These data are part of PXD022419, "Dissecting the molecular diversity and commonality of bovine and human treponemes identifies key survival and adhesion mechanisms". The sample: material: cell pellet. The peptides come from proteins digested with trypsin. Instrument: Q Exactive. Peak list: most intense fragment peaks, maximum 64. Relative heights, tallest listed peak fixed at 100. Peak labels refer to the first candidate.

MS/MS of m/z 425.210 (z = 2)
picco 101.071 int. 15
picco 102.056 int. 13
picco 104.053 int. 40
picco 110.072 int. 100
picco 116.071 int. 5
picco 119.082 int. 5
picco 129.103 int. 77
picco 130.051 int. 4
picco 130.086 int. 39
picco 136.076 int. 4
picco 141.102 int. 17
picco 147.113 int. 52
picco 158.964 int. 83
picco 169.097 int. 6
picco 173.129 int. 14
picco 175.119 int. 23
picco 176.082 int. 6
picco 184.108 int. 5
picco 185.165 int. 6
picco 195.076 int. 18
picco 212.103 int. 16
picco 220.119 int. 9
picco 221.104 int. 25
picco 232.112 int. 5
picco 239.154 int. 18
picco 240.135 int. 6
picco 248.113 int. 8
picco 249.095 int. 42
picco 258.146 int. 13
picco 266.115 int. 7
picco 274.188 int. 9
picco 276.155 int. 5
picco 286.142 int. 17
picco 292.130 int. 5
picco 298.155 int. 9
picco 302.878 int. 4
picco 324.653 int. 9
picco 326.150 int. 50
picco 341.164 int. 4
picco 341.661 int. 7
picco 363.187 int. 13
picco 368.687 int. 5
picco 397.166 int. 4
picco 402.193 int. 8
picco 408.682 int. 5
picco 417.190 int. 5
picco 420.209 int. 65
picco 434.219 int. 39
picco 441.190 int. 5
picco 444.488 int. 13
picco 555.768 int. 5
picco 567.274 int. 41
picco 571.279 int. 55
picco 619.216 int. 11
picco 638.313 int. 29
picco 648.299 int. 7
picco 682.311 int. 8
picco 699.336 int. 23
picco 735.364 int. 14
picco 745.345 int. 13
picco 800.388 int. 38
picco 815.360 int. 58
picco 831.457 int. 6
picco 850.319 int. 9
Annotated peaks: y1-H2O (129.103), y4 (420.209), y1 (147.113), y5 (567.274), y1-NH3 (130.086), y6 (638.313), b2-NH3 (195.076), b2 (212.103), y7 (735.364), y2-H2O (258.146), y3 (363.187), imm(E) (102.056), y4-H2O (402.193), b3-NH3 (266.115), y2 (276.155), int. FGS (292.130), a2 (184.108)
Suggested sequence: NPAFGSEK
How sure: 0.99
Mods: none
Formula: C37H56N10O13
Theoretical neutral mass: 848.4028 Da
Explained intensity: 33%
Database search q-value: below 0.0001
Source protein: Purine permease (FUT82_13435, A0A0B7GWW9)
Protein positions: 110-117
Measured neutral mass: 848.405 Da
Residues the ladder does not order: none